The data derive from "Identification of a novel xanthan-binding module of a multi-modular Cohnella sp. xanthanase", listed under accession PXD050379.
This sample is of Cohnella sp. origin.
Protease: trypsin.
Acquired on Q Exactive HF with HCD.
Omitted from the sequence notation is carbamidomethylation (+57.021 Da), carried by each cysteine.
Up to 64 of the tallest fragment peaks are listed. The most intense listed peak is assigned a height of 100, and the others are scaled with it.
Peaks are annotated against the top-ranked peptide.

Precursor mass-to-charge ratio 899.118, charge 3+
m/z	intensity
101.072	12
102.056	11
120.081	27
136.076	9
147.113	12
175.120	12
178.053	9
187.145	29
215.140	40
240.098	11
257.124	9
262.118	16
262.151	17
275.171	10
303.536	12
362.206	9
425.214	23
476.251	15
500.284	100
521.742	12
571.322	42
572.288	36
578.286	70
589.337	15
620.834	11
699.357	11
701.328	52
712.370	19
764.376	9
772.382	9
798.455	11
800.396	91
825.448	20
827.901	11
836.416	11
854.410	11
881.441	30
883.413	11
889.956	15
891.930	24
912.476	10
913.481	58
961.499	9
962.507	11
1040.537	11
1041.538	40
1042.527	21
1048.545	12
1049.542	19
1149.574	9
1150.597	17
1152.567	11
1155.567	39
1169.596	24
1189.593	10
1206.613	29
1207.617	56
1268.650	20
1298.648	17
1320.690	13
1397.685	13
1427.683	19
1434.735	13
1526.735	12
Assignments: -
Proposed peptides: unknown